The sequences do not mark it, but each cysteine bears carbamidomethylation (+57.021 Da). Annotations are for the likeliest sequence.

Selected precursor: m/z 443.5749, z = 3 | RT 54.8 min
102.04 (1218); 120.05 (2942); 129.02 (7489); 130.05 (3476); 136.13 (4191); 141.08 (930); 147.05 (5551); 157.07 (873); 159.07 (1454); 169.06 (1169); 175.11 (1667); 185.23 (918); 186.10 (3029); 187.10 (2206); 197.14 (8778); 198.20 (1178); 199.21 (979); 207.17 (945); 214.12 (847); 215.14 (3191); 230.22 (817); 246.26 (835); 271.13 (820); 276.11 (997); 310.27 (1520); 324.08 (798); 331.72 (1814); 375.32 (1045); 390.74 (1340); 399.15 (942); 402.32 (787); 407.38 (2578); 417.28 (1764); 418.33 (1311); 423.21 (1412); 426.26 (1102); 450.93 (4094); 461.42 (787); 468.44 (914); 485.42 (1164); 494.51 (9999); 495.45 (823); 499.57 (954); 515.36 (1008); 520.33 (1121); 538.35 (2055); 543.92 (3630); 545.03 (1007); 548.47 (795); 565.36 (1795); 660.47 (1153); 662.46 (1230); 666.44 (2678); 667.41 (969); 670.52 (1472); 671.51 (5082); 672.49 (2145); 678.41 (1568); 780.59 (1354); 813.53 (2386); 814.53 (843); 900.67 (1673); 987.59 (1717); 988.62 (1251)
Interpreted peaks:
y(1) +K 147.05
y(2) +Y 310.27
y(3) +L 423.21
y(4) +D 538.35
y(5) +K 666.44
y(6) +F 813.53
y(6)++ 407.38
y(7) +S 900.67
y(7)++ 450.93
y(8) +S 987.59
y(8)++ 494.51
y(9)++ +V 543.92
y(4)-H2O 520.33
a(1) 102.04
a(2) 215.14
F immonium 120.05
Y immonium 136.13
y(5) iso1 667.41
y(6) iso1 814.53
y(8) iso1 988.62
Assignment: EIVSSFKDLYK, 99%
Modifications: none | Molecular formula: C62H97N13O19 | Monoisotopic mass: 1327.7024 Da | Intensity explained: 43% | Bonds covered: 9 of 10 | Protein: Uncharacterized protein (TGME49_231410, A0A125YYF7) | Residues the ladder does not order: E1-I2

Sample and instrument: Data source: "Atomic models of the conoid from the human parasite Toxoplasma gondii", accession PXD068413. Source species: Toxoplasma gondii. Proteolysis was carried out with trypsin. Source instrument: Orbitrap Eclipse. Fragment masses are of low resolution, good to about 0.5 m/z.